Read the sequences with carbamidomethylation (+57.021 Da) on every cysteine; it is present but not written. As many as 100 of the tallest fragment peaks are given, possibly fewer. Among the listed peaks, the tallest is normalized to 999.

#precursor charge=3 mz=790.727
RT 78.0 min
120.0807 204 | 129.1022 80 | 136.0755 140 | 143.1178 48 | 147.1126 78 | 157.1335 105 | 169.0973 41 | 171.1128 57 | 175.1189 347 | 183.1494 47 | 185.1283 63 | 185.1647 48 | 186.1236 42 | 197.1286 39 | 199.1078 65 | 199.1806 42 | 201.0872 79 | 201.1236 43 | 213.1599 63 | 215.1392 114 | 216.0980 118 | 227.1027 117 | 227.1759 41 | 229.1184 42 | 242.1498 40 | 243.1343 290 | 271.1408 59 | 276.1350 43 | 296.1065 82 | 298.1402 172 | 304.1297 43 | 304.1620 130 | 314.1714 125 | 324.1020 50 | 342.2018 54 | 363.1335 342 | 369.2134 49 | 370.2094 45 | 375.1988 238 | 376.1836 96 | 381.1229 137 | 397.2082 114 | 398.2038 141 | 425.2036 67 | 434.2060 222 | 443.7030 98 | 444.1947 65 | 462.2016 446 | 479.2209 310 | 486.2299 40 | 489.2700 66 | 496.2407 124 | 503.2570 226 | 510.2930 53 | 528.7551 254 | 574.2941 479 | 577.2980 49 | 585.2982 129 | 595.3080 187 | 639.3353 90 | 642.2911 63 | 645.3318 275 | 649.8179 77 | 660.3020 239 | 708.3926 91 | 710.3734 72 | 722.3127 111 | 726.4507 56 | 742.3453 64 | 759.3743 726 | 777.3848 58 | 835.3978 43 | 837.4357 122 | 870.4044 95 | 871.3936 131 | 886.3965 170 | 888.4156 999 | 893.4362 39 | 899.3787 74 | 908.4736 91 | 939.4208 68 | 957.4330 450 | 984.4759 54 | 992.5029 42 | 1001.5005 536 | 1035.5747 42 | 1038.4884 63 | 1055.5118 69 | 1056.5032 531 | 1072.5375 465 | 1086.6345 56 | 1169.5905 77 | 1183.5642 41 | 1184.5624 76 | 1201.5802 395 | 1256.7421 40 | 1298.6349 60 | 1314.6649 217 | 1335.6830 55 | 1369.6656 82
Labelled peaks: 175.12 -> y1 | 304.16 -> y2 | 375.20 -> y3 | 503.26 -> y4 | 574.29 -> y5 | 645.33 -> y6 | 759.37 -> y7 | 888.42 -> y8 | 1001.50 -> y9 | 1072.54 -> y10 | 1201.58 -> y11 | 1314.66 -> y12 | 216.10 -> b3 | 363.13 -> b4 | 462.20 -> b5 | 660.30 -> b7 | 886.40 -> b9 | 957.43 -> b10 | 1056.50 -> b11 | 1169.59 -> b12 | 1298.63 -> b13 | 1369.67 -> b14 | 486.23 -> y4-NH3 | 742.35 -> y7-NH3 | 870.40 -> y8-H2O | 871.39 -> y8-NH3 | 984.48 -> y9-NH3 | 1055.51 -> y10-NH3 | 1183.56 -> y11-H2O | 1184.56 -> y11-NH3 | 398.20 -> b5-CH4SO | 444.19 -> b5-H2O | 642.29 -> b7-H2O | 893.44 -> b10-CH4SO | 939.42 -> b10-H2O | 992.50 -> b11-CH4SO | 1038.49 -> b11-H2O | 434.21 -> a5 | 143.12 -> int. AV-CO | 157.13 -> int. AI-CO | 171.11 -> int. AV | 185.13 -> int. AI | 185.16 -> int. VL-CO | 197.13 -> int. VP | 199.11 -> int. PT | 201.09 -> int. EA | 213.16 -> int. VL | 215.14 -> int. LE-CO | 227.10 -> int. PE | 243.13 -> int. LE | 271.14 -> int. AAQ | 298.14 -> int. PEA | 304.13 -> int. GM(ox)V | 314.17 -> int. LEA | 342.20 -> int. VLE | 397.21 -> int. PEAV | 425.20 -> int. PTPE | 496.24 -> int. PTPEA | 510.29 -> int. PEAVL | 595.31 -> int. PTPEAV | 639.34 -> int. PEAVLE
Possible sequences:
1. TGGM(ox)VPTPEAVLEAIENAAQAER [very strong, 99%]
Molecular formula: C99H164N28O37S | Bonds covered: 18 of 22 | Neutral mass: 2369.159 Da

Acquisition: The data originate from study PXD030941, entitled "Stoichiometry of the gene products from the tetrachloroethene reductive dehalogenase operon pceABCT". The sample originates from Dehalobacter restrictus. The protein sample was treated with trypsin for digestion. Which instrument and fragmentation? Orbitrap Exploris 480 and HCD.